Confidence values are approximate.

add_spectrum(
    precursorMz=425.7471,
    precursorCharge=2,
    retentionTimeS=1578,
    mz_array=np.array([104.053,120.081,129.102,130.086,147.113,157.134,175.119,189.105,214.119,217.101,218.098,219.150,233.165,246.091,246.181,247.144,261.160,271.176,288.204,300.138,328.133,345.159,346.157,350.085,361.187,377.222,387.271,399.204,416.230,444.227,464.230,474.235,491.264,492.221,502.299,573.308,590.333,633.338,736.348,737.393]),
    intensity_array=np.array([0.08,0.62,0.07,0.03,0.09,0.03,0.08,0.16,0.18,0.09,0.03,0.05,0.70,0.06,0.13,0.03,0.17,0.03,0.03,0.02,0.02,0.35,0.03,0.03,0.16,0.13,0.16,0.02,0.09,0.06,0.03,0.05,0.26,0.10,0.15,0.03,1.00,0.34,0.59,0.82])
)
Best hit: LFVNMVK
Confidence: 0.99
Could also be: none close
Formula: C40H67N9O9S
Calculated monoisotopic mass: 849.4782 Da
Precursor mass error: +1.6 ppm
Intensity explained: 60%
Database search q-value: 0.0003
Protein's organism: Akkermansia muciniphila
Ions assigned:
ion	m/z
imm M	104.053
imm F	120.081
y1-H2O	129.102
y1-NH3	130.086
y1	147.113
internal VN	214.119
internal NM-CO	218.098
internal FV-CO	219.150
a2	233.165
internal NM	246.091
y2	246.181
internal FV	247.144
b2	261.160
internal VNM	345.159
internal FVN	361.187
y3	377.222
internal VNMV	444.227
y4-NH3	474.235
y4	491.264
y5-NH3	573.308
y5	590.333

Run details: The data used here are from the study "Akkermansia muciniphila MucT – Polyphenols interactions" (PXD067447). The analysed material came from Akkermansia muciniphila ATCC BAA-835. The sample: strain: MucT (ATCC BAA-835); material: cells; medium: basal medium; treatment: vehicle control; time: 21 h. Proteolytic enzyme: trypsin. Acquisition: HCD on Orbitrap Exploris 480.